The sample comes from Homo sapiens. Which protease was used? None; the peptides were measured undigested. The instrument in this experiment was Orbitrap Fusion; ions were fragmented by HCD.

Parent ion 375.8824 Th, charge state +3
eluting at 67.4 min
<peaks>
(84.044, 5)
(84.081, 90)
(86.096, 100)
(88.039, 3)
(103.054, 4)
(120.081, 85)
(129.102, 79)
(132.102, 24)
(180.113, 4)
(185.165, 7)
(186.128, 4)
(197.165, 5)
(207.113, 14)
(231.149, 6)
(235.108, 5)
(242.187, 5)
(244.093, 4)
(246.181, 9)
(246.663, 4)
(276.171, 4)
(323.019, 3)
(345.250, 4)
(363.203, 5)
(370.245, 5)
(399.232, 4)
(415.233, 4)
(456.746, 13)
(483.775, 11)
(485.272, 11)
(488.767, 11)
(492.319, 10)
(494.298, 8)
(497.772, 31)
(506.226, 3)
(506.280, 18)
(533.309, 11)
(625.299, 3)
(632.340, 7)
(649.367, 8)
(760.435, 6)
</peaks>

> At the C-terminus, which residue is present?
That is leucine or isoleucine (L/I).

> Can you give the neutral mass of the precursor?
1124.625 Da, found by subtracting 1.00728 from the m/z and multiplying the difference by 3.

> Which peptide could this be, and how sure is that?
KLQDFKSFL
Probability: 0.99

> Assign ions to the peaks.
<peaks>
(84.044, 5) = immonium Q-NH3
(84.081, 90) = immonium K-NH3
(86.096, 100) = immonium L/I
(88.039, 3) = immonium D
(103.054, 4) = ?
(120.081, 85) = immonium F
(129.102, 79) = ?
(132.102, 24) = y1
(180.113, 4) = ?
(185.165, 7) = ?
(186.128, 4) = ?
(197.165, 5) = ?
(207.113, 14) = internal SF-CO
(231.149, 6) = ?
(235.108, 5) = internal SF
(242.187, 5) = b2
(244.093, 4) = internal QD
(246.181, 9) = ?
(246.663, 4) = ?
(276.171, 4) = internal FK
(323.019, 3) = ?
(345.250, 4) = ?
(363.203, 5) = internal FKS
(370.245, 5) = b3
(399.232, 4) = ?
(415.233, 4) = b7-H2O++
(456.746, 13) = ?
(483.775, 11) = ?
(485.272, 11) = b4
(488.767, 11) = b8-H2O++
(492.319, 10) = ?
(494.298, 8) = y4
(497.772, 31) = b8++
(506.226, 3) = ?
(506.280, 18) = ?
(533.309, 11) = ?
(625.299, 3) = ?
(632.340, 7) = b5
(649.367, 8) = ?
(760.435, 6) = b6
</peaks>